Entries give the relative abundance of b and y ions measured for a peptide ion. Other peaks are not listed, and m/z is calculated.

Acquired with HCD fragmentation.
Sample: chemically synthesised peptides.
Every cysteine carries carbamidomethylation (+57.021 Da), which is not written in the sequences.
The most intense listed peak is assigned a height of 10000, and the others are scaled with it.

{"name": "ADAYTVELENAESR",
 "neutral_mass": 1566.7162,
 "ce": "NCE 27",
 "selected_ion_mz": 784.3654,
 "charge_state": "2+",
 "mzs": [1496.6864,1381.6594,1310.6223,1177.5371,1147.5590,1106.5000,1046.5112,992.4571,947.4429,863.4146,818.4003,750.3304,705.3162,691.3333,655.8148,621.2878,576.2736,574.2831,523.7593,522.2195,474.2251,462.2307,421.1718,409.7038,391.1936,262.1510,258.1085,187.0713,175.1190],
 "intensities": [23,190,786,162,6353,41,5322,127,10000,264,4746,626,4631,60,395,743,2991,202,137,1454,47,842,1007,22,821,1364,4492,865,305],
 "label": ["y13","y12","y11","b11","y10","b10","y9","b9","y8","b8","y7","b7","y6","y12++","y11++","b6","y5","y10++","y9++","b5","y8++","y4","b4","y7++","y3","y2","b3","b2","y1"]}

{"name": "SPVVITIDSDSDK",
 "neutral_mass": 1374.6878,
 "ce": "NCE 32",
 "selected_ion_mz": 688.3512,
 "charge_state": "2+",
 "mzs": [1288.6631,1191.6104,1092.5419,993.4735,880.3894,779.3417,666.2577,644.8352,597.3607,551.2308,497.2404,496.3130,464.1987,383.2289,349.1718,284.1605,262.1397,185.0921,147.1128],
 "intensities": [45,1781,5991,10000,8618,2668,2737,388,249,2695,57,1030,773,5815,1726,9282,240,3811,395],
 "label": ["y12","y11","y10","y9","y8","y7","y6","y12++","b6","y5","y9++","b5","y4","b4","y3","b3","y2","b2","y1"]}

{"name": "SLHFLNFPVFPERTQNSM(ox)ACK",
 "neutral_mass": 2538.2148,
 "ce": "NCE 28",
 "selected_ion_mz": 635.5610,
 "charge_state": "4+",
 "mzs": [1202.6357,1055.5673,859.4461,843.4435,840.8953,792.3689,742.8347,726.2909,712.3777,669.3005,620.7741,609.9554,601.8215,598.3348,560.9326,556.2528,528.2873,495.5589,485.2507,478.7531,446.5361,430.2267,378.1806,356.6925,338.1823,307.1435,243.1290,201.1234,147.1128],
 "intensities": [160,1063,4392,186,5259,2876,8965,108,2478,10000,300,263,173,816,3889,169,537,1290,481,2267,1193,1035,143,142,419,308,133,452,301],
 "label": ["b10","b9","b7","b14++","y14++","y13++","y12++","y6","b6","y11++","y10++","y15+++","b10++","b5","y14+++","y9++","b9++","y12+++","b4","b8++","y11+++","b7++","y3","b6++","b3","y2","b4++","b2","y1"]}

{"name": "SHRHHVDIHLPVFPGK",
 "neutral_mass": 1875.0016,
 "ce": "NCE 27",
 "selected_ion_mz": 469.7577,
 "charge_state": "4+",
 "mzs": [982.4966,869.4125,788.4182,757.4607,754.3856,714.8840,655.3171,644.3766,616.8234,560.2814,551.3109,547.3239,525.9479,518.2582,504.3055,499.2771,491.7519,476.9251,453.5908,448.2554,443.9023,435.2099,411.5514,381.1993,379.2340,377.6964,373.8567,328.1622,322.6920,301.1870,252.1334,225.0982,204.1343,147.1128],
 "intensities": [807,407,349,237,205,358,116,5283,2603,10000,184,709,184,517,468,90,2302,616,206,2225,408,2092,934,147,537,166,2800,413,5786,2979,230,126,342,1039],
 "label": ["b8","b7","b13++","y7","b6","b12++","b5","y6","b10++","b9++","y14+++","y5","b13+++","b4","y9++","y13+++","b8++","b12+++","y12+++","y4","b11+++","b7++","b10+++","b3","y7++","b6++","b9+++","b5++","y6++","y3","b6+++","b2","y2","y1"]}

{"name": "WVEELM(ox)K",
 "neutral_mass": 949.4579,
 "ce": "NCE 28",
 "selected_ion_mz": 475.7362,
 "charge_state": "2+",
 "mzs": [764.3859,665.3174,536.2748,415.1976,407.2323,294.1482,286.1550,147.1128],
 "intensities": [5308,10000,1589,228,1406,1525,1663,905],
 "label": ["y6","y5","y4","b3","y3","y2","b2","y1"]}

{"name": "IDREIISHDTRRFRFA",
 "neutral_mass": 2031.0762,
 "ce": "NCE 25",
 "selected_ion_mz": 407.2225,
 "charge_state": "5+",
 "mzs": [820.4368,740.4301,646.8340,627.3461,603.3180,549.9620,540.2776,514.2620,506.9478,482.7642,477.2750,469.2531,431.5584,402.5477,385.2194,356.8614,318.5191,229.1183],
 "intensities": [363,375,940,2208,389,490,2568,2720,761,372,1058,6133,6885,1027,562,302,10000,266],
 "label": ["b13++","b6","y10++","b5","y9++","y13+++","b9++","b4","y12+++","b8++","y7++","y11+++","y10+++","y9+++","b3","y8+++","y7+++","b2"]}